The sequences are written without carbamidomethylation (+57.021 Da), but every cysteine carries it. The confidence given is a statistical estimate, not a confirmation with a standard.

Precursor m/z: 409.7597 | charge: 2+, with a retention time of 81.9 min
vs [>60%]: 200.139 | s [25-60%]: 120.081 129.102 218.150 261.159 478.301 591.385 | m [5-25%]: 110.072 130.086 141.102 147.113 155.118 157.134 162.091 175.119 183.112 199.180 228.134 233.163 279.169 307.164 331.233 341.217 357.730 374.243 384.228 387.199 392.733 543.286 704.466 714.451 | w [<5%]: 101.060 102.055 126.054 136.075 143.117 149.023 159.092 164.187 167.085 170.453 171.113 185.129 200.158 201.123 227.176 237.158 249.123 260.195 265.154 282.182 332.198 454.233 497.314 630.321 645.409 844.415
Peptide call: NLLFIAK
Confidence in the match: 0.99
Not ruled out: nothing close
Formula: C40H67N9O9
Mass error: -1.6 ppm
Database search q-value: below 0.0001
Protein: Small subunit processome component 20 homolog (Utp20, Q5XG71)
Residues: 2556-2562
Protein's organism: Mus musculus
Neutral mass: 817.505 Da
Order taken from the database: none
Peaks accounted for: y1 = 147.11, y2 = 218.15, y3 = 331.23, y4 = 478.30, y5 = 591.39, y6 = 704.47, b2 = 228.13, b3 = 341.22, y1-H2O = 129.10, y1-NH3 = 130.09, y2-NH3 = 201.12, a2 = 200.14, IA-CO internal = 157.13, IA internal = 185.13, LL-CO internal = 199.18, LL internal = 227.18, LF-CO internal = 233.16, LF internal = 261.16, FIA internal = 332.20, LLF internal = 374.24, F immonium = 120.08

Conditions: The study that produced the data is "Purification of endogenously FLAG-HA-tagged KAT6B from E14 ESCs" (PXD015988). The sample derives from Mus musculus. Conditions of this sample: strain: E14 embryonic stem cells; material: nuclear extract; genotype: endogenous N-terminal FLAG-HA-tagged Kat6b; treatment: FLAG affinity purification, bait KAT6B; extract: anti-FLAG pull-down eluate, in-gel trypsin digest. Protein digestion was performed with trypsin. Instrument: Orbitrap Fusion Lumos; fragmentation: HCD.